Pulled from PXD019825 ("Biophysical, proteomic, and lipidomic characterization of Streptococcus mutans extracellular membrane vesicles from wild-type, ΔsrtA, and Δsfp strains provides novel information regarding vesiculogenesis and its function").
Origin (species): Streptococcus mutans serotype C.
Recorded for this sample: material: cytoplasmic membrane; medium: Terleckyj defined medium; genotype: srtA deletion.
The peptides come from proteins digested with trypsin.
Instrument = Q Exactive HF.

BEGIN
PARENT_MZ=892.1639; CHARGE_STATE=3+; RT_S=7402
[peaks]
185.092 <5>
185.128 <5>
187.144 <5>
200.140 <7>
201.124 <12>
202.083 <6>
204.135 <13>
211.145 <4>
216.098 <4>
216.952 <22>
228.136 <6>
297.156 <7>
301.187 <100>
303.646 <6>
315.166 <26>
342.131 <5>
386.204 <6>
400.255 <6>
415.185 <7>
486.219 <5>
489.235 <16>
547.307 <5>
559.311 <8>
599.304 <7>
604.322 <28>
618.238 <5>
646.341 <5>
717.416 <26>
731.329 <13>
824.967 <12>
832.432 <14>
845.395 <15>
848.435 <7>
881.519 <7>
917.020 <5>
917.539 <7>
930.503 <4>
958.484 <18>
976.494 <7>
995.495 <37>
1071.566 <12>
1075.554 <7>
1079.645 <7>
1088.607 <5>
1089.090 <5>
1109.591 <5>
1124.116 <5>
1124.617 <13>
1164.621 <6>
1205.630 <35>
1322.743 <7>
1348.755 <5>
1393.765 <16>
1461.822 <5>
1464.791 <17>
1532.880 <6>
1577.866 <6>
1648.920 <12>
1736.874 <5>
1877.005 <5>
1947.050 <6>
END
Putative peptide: ISNLADDLALALAAQDVRIEAPIPGK (prob. 99%)
Mods: none; Theoretical neutral mass: 2673.4701 Da; Share of listed intensity explained: 40%; Backbone bonds with an ion: 13 of 25; Protein: DNA translocase FtsK (ftsK, Q8DSX7); Taxon: Streptococcus mutans; Order not fixed by the main ion series: I1-S2, D6-L8, A11-L12, Q15-D16, V17-I23, G25-K26
Explained peaks: 201.12 is b(2); 204.14 is y(2); 297.16 is b(3)-H2O; 301.19 is y(3); 315.17 is b(3); 386.20 is SNLA internal; 824.97 is y(16)^2; 881.52 is y(17)^2; 917.02 is y(18)^2; 1079.65 is y(10); 1088.61 is y(21)^2; 1124.12 is y(22)^2; 1124.62 is y(22)^2 iso1; 1322.74 is y(12); 1393.77 is y(13); 1464.79 is y(14); 1648.92 is y(16); 1947.05 is b(19)-NH3